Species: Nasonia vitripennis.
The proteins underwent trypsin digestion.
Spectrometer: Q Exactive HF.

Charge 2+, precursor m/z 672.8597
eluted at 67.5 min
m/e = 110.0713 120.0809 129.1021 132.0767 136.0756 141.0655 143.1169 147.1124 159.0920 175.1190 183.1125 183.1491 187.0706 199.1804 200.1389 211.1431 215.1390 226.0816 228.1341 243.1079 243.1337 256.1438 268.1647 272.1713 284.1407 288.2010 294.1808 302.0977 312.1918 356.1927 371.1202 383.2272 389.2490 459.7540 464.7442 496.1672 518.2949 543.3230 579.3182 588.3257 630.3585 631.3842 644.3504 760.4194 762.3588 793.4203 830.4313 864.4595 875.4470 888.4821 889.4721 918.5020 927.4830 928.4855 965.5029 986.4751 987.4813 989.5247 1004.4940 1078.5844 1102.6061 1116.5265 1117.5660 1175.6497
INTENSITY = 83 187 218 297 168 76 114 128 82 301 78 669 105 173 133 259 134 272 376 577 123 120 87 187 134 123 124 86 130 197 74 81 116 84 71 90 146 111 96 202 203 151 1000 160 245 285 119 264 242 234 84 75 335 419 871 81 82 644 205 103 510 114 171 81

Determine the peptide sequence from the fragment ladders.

Precursor m/z 672.8597 at 2+ works out to 1343.705 Da neutral mass.

y fragments, read from the C-terminus, starting with one water and one proton (19.018):
y1 175.1190: +156.1012 = R
y2 288.2010: +113.0820 = L/I
y3 389.2490: +101.0480 = T
y4 518.2949: +129.0459 = E
y5 631.3842: +113.0893 = L/I
y6 760.4194: +129.0352 = E
y7 888.4821: +128.0627 = Q
y8 989.5247: +101.0426 = T
y9 1102.6061: +113.0814 = L/I
What remains between the final y ion and the whole peptide (MH+)? 242.11 = possibly N + Q (order not shown)

b series, reading in from the N-terminus, initial value a proton (1.007):
b2 243.1079: +242.1006 = possibly N + Q (order not shown)
b3 356.1927: +113.0848 = L/I

Sequence with mass gaps: [242.1006]LTQELETLR. Mass does not tell L from I, so L stands for either.

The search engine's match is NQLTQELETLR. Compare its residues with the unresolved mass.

The gap of 242.1006 is NQ, calculated 242.102.
Its calculated mass is 1343.704 Da, and the precursor gives 1343.705.

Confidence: almost certain
Fragment assignments: y1 = 175.1190 | b2-NH3 = 226.0816 | b2 = 243.1079 | y2 = 288.2010 | b3 = 356.1927 | y3 = 389.2490 | y4 = 518.2949 | y5 = 631.3842 | y6 = 760.4194 | y7 = 888.4821 | y8 = 989.5247 | y9 = 1102.6061
Apparently also in the isolation window: GIPITAYSPLGTR (2+, m/z 673.38): b3 = 268.1647 | y5 = 543.3230 | y6 = 630.3585 | y7 = 793.4203 | y8 = 864.4595 | y9 = 965.5029 | y10 = 1078.5844